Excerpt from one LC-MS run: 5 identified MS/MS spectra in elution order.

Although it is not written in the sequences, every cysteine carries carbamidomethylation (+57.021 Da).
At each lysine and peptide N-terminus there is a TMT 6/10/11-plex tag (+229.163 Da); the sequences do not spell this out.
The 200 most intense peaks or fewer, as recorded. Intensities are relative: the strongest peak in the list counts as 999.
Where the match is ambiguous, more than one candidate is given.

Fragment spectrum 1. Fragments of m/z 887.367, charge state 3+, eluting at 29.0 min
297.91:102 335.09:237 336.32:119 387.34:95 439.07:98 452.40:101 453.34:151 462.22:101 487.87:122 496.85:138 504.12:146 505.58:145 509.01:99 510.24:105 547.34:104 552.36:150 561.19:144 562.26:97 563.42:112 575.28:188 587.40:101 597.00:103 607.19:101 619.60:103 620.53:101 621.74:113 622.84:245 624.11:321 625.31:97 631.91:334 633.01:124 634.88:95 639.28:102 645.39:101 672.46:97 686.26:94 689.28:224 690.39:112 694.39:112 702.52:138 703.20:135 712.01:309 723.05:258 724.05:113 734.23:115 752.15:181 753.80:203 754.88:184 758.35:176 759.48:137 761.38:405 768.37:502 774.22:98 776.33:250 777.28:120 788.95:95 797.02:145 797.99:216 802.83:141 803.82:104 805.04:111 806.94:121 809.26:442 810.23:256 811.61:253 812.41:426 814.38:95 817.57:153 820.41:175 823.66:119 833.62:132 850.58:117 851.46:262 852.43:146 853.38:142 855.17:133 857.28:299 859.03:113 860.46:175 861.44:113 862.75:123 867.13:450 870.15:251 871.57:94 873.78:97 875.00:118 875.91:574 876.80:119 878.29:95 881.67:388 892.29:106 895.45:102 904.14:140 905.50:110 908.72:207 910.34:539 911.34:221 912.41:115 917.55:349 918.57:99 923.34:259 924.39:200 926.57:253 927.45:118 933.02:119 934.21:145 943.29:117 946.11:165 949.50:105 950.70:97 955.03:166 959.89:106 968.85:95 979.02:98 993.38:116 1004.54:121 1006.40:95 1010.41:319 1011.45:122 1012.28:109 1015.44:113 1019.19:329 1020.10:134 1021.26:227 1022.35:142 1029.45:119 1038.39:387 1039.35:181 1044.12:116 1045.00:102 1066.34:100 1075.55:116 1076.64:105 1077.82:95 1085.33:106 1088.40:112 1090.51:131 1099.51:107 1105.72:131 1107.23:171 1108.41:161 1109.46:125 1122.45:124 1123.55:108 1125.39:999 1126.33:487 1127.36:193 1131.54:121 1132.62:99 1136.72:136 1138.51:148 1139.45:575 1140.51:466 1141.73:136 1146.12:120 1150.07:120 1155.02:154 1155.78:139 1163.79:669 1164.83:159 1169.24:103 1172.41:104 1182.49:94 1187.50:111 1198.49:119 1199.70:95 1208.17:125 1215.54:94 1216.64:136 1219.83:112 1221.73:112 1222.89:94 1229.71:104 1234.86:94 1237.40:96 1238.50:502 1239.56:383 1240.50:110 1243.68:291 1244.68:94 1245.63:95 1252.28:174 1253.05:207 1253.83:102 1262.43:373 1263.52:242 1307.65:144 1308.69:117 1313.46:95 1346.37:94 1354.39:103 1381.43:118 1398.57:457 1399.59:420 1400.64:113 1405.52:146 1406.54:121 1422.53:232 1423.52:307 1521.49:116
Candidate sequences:
1. CNAGGSFSEVCHSQTGQCECR, 99%
Formula: C100[13C]4H163N34[15N]O39S4
Protein: Laminin subunit alpha-2 (LAMA2, P24043)
Order not fixed by the main ion series: C1-N2, C18-E19
Identified fragments: 335.09 is y2; 504.12 is b2; 575.28 is b3; 624.11 is y4; 625.31 is y4+i; 631.91 is y10^2; 689.28 is b5; 690.39 is b5+i; 712.01 is y11^2; 734.23 is y5-H2O; 752.15 is y5; 758.35 is b6-H2O; 761.38 is y12^2; 768.37 is b12^2; 776.33 is b6; 777.28 is b6+i; 809.26 is y6; 810.23 is y6+i; 875.91 is b14^2; 881.67 is precursor-H2O^3; 910.34 is y7; 911.34 is y7+i; 917.55 is b15-H2O^2; 923.34 is b7; 926.57 is b15^2; 955.03 is b16^2; 993.38 is b8-NH3; 1010.41 is b8; 1011.45 is b8+i; 1019.19 is b17^2; 1038.39 is y8; 1039.35 is y8+i; 1122.45 is b9-NH3; 1123.55 is b9-NH3+i; 1125.39 is y9; 1126.33 is y9+i; 1139.45 is b9; 1140.51 is b9+i; 1163.79 is b19^2; 1238.50 is b10; 1239.56 is b10+i; 1243.68 is b20^2; 1262.43 is y10; 1263.52 is y10+i; 1398.57 is b11; 1399.59 is b11+i; 1422.53 is y11; 1521.49 is y12

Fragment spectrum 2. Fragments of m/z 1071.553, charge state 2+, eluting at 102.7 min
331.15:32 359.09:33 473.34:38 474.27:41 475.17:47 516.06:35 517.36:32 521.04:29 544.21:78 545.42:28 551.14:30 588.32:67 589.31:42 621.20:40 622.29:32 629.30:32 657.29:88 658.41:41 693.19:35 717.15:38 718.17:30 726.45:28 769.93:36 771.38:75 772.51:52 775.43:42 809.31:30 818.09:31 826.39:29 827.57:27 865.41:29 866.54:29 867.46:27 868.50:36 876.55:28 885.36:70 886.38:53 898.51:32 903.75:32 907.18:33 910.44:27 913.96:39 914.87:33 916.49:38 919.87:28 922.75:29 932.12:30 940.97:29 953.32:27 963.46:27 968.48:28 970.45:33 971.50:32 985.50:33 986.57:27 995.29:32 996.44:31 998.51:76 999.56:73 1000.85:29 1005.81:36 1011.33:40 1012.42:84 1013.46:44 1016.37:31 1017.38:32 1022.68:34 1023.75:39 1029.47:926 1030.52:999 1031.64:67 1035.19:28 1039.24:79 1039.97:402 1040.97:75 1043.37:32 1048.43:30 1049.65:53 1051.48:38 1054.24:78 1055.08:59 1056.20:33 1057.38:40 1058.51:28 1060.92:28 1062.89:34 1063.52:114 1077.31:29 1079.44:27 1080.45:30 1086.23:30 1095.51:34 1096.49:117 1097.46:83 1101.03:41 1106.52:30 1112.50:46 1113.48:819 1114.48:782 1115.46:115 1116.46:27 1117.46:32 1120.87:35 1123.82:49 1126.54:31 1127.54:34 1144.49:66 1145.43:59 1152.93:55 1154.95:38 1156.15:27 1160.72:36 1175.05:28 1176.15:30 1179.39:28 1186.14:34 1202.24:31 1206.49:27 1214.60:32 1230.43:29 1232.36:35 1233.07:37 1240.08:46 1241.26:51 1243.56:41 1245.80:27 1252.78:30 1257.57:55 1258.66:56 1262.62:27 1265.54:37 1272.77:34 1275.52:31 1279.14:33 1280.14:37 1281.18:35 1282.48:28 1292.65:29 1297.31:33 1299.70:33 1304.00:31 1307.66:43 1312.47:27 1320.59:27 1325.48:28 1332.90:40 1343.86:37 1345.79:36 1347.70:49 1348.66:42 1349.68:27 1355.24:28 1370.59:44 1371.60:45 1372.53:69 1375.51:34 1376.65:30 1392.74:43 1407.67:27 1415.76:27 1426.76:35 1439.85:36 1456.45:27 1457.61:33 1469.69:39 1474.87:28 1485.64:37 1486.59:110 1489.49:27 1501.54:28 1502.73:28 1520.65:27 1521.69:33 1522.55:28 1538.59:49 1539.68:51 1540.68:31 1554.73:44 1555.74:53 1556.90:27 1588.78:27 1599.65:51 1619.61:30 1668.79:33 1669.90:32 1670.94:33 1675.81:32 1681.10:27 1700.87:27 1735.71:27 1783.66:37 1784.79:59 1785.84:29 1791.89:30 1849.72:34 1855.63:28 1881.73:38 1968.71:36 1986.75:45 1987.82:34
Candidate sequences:
1. ENALNNLDPNTELNVSR, 99%
Formula: C86[13C]4H149N26[15N]O33
Protein: Dystrobrevin alpha (DTNA, Q9Y4J8)
Order not fixed by the main ion series: N2-A3, P9-E12, N14-R17
Identified fragments: 331.15 is a1; 359.09 is b1; 475.17 is y4; 544.21 is b3; 588.32 is y5; 657.29 is b4; 658.41 is b4+i; 771.38 is b5; 885.36 is b6; 970.45 is a7; 998.51 is b7; 1012.42 is y9-NH3; 1013.46 is y9-NH3+i; 1029.47 is y9; 1063.52 is precursor-NH3^2; 1095.51 is b8-H2O; 1096.49 is b8-NH3; 1097.46 is b8-NH3+i; 1113.48 is b8; 1126.54 is y10-H2O; 1144.49 is y10; 1145.43 is y10+i; 1257.57 is y11; 1371.60 is y12; 1407.67 is b11-H2O; 1485.64 is y13; 1554.73 is b12

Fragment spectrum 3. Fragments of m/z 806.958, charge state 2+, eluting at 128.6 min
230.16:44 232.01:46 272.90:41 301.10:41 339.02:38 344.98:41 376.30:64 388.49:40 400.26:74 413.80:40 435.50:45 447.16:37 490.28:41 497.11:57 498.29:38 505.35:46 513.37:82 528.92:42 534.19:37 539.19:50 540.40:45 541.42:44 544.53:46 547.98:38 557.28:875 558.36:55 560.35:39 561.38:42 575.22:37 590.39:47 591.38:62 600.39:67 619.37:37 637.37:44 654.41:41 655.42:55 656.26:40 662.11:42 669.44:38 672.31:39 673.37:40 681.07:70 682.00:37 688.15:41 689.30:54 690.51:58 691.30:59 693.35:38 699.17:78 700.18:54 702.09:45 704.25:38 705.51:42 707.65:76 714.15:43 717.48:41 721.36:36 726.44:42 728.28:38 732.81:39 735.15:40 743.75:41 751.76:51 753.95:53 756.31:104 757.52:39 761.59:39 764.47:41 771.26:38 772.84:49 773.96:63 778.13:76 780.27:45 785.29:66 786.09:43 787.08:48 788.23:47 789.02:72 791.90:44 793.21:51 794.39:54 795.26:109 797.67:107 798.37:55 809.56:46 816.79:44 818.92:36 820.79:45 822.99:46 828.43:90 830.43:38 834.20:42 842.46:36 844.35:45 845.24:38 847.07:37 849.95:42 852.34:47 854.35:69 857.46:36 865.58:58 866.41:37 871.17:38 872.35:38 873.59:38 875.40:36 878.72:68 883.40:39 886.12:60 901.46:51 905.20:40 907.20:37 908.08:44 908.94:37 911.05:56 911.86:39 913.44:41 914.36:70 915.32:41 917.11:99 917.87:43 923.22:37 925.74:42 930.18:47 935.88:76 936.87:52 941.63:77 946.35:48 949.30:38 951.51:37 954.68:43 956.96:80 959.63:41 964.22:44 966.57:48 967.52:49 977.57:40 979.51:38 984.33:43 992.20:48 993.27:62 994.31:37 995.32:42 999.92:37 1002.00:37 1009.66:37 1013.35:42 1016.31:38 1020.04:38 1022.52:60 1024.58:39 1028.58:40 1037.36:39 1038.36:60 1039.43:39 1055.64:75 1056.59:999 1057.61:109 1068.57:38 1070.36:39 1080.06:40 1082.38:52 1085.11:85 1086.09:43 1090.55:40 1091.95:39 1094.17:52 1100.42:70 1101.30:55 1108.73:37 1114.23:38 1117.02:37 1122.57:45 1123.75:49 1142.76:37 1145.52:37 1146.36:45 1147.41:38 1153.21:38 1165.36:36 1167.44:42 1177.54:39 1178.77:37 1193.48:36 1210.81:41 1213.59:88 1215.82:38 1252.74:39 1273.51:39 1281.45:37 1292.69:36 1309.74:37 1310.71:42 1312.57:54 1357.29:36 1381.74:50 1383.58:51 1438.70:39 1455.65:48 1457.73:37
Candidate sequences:
1. AVLSVELDPVEGR, 99%
Formula: C68[13C]4H122N17[15N]O23
Protein: E3 ubiquitin-protein ligase RNF123 (RNF123, Q5XPI4)
Order not fixed by the main ion series: A1-V2, V5-E6, P9-V10, G12-R13
Identified fragments: 232.01 is y2; 400.26 is b2; 513.37 is b3; 557.28 is y5; 558.36 is y5+i; 600.39 is b4; 672.31 is y6; 797.67 is precursor-H2O^2; 828.43 is b6; 941.63 is b7; 1056.59 is b8; 1057.61 is b8+i; 1213.59 is y11; 1252.74 is b10; 1381.74 is b11

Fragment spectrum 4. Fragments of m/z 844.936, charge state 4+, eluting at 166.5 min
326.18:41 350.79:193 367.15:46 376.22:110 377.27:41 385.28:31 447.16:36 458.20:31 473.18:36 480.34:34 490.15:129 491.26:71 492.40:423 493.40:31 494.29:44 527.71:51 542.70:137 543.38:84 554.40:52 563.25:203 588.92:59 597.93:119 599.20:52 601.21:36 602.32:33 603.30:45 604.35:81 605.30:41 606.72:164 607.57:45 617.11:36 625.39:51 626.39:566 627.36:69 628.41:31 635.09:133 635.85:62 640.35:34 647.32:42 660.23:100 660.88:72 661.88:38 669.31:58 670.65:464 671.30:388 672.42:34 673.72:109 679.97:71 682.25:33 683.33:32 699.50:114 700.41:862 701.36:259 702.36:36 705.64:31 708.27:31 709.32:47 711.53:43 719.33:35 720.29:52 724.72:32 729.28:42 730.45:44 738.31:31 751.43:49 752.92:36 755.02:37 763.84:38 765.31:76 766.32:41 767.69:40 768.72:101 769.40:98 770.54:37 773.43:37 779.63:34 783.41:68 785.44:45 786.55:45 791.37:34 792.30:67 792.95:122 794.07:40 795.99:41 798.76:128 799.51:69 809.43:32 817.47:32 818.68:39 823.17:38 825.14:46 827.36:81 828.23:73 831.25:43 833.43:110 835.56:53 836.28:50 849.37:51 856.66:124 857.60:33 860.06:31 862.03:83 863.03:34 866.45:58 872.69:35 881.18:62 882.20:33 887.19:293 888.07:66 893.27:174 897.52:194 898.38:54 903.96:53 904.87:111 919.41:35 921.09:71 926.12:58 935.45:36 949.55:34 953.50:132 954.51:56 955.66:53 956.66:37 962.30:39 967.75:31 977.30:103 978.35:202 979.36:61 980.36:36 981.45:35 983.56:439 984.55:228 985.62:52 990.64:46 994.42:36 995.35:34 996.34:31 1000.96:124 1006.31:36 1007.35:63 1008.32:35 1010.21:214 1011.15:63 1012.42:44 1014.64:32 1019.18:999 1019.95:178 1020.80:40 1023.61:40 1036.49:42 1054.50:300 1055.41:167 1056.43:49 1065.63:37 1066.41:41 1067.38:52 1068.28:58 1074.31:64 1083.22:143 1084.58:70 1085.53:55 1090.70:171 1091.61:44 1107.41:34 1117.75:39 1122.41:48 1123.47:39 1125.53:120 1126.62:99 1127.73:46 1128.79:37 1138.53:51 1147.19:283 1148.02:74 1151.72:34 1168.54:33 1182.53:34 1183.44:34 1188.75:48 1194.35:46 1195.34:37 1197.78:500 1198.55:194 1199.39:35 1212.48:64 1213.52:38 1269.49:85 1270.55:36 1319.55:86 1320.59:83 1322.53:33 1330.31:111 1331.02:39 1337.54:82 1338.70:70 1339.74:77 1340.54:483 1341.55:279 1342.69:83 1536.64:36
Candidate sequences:
1. VEFDEEFSGAPVEGAGEEALTPSVPINK, 99%
Formula: C145[13C]8H236N32[15N]2O51
Protein: DNA topoisomerase 2-beta (TOP2B, Q02880)
Order not fixed by the main ion series: V1-E2, F3-D4, P11-V12, G16-E17, P22-V24, I26-N27
Identified fragments: 350.79 is y4^2; 376.22 is y1; 458.20 is b2; 492.40 is y7^2; 603.30 is y3; 635.09 is y10^2; 699.50 is y11^2; 700.41 is y4; 701.36 is y4+i; 720.29 is b4; 849.37 is b5; 856.66 is y15^2; 862.03 is b14^2; 897.52 is b15^2; 978.35 is b6; 979.36 is b6+i; 983.56 is y7; 984.55 is y7+i; 1019.18 is y18^2; 1054.50 is y19^2; 1083.22 is y20^2; 1084.58 is y8; 1085.53 is y8+i; 1090.70 is b19^2; 1125.53 is b7; 1147.19 is b20^2; 1197.78 is y9 or b21^2; 1212.48 is b8; 1213.52 is b8+i; 1269.49 is b9; 1270.55 is b9+i; 1330.31 is b24-H2O^2; 1340.54 is b10; 1341.55 is b10+i; 1536.64 is b12

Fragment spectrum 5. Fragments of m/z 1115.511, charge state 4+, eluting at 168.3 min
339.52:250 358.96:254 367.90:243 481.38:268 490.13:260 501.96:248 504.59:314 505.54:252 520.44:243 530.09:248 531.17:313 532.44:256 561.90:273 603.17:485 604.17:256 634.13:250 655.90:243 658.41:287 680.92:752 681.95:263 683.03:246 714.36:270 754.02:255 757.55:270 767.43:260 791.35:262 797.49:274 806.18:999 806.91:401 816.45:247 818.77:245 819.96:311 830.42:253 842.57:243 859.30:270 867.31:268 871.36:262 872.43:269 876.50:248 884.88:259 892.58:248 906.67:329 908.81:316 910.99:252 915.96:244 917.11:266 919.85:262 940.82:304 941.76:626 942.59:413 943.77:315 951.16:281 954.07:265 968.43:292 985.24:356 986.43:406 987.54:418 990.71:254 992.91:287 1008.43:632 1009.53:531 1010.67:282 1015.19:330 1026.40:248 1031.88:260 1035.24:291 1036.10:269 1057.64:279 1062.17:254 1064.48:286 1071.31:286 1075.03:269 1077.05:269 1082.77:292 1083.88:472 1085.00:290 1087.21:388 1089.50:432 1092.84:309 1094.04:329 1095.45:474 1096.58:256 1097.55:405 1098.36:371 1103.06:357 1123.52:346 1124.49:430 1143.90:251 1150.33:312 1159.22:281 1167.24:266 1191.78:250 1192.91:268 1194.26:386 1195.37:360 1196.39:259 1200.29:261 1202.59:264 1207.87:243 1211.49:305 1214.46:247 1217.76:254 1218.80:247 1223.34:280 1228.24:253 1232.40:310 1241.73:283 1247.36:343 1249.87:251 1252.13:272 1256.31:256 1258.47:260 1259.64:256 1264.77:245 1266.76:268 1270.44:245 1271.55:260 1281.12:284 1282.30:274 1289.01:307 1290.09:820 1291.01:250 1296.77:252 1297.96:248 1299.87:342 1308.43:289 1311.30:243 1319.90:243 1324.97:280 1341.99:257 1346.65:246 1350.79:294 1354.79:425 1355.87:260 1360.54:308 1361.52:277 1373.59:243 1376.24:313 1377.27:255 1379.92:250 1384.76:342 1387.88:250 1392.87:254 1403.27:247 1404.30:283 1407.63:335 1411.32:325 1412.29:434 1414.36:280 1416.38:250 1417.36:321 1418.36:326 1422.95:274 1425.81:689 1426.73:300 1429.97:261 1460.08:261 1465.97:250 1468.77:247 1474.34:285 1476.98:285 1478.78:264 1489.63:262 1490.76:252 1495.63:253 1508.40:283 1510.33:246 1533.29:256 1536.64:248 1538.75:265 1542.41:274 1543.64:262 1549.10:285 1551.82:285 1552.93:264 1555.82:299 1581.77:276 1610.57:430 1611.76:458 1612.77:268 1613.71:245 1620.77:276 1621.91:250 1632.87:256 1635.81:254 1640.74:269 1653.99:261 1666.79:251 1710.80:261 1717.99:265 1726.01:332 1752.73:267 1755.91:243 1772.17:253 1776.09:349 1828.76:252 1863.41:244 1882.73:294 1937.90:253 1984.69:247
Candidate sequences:
1. EATPENDPNYFMNEPTFYTSDGVPFTAADPDYQEK, 90%
Formula: C194[13C]8H286N42[15N]2O68S
Protein: Polyadenylate-binding protein-interacting protein 1 (PAIP1, Q9H074)
Order not fixed by the main ion series: E1-T3, P4-N6, P8-Y10, F11-M12, E14-V23, P24-A28, P30-K35
Identified fragments: 531.17 is b3; 871.36 is b6; 968.43 is b7-H2O; 986.43 is b7; 1008.43 is y6; 1123.52 is y7; 1360.54 is b10; 1361.52 is b10+i; 1411.32 is y23^2; 1489.63 is b11-H2O; 1490.76 is b11-H2O+i; 1610.57 is y12; 1611.76 is y12+i; 1726.01 is b29^2; 1752.73 is b13

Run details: The specimen is from Homo sapiens. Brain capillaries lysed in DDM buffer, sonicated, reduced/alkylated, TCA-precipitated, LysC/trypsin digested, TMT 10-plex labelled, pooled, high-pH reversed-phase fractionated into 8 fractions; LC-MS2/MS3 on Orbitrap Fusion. The proteins had been digested by trypsin. Peptides were fragmented with CID and the spectra were recorded on Orbitrap Fusion. Expect fragment mass errors of up to 0.5 m/z.